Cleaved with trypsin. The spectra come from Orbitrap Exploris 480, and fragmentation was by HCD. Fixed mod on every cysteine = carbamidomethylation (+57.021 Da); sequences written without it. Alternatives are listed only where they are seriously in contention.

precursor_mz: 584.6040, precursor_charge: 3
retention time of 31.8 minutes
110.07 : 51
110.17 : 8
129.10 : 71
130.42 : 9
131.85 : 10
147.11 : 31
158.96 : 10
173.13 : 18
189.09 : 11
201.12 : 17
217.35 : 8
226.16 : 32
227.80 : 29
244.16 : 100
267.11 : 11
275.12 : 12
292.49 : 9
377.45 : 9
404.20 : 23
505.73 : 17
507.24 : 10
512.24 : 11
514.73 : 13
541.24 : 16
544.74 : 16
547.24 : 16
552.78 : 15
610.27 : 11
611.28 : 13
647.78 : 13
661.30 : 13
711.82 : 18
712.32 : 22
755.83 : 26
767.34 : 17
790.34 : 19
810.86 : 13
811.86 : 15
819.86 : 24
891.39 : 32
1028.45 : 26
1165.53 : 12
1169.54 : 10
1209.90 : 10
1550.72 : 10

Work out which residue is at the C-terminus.
It is lysine (K).

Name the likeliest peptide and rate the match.
LSEKEHHTEQECPK
Estimated probability: 0.99
Alternatives: n/a

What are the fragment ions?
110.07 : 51 [immonium H]
110.17 : 8 [n/a]
129.10 : 71 [y1-H2O]
130.42 : 9 [n/a]
131.85 : 10 [n/a]
147.11 : 31 [y1]
158.96 : 10 [n/a]
173.13 : 18 [a2]
189.09 : 11 [n/a]
201.12 : 17 [b2]
217.35 : 8 [n/a]
226.16 : 32 [y2-H2O]
227.80 : 29 [n/a]
244.16 : 100 [y2]
267.11 : 11 [EH internal]
275.12 : 12 [HH internal]
292.49 : 9 [n/a]
377.45 : 9 [n/a]
404.20 : 23 [y3]
505.73 : 17 [y8-H2O++]
507.24 : 10 [n/a]
512.24 : 11 [n/a]
514.73 : 13 [y8++]
541.24 : 16 [n/a]
544.74 : 16 [n/a]
547.24 : 16 [n/a]
552.78 : 15 [n/a]
610.27 : 11 [n/a]
611.28 : 13 [n/a]
647.78 : 13 [y10++]
661.30 : 13 [y5]
711.82 : 18 [y11++]
712.32 : 22 [y11++ M+1]
755.83 : 26 [n/a]
767.34 : 17 [y12-H2O++]
790.34 : 19 [y6]
810.86 : 13 [y13-H2O++]
811.86 : 15 [n/a]
819.86 : 24 [y13++]
891.39 : 32 [y7]
1028.45 : 26 [y8]
1165.53 : 12 [y9]
1169.54 : 10 [n/a]
1209.90 : 10 [n/a]
1550.72 : 10 [n/a]

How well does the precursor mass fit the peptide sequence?
The computed m/z is 584.6054; the error is therefore -2.4 ppm.

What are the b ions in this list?
b2.

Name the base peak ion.
m/z 244.16 corresponds to y2, i.e. the last 2 residues (PK), charge 1+.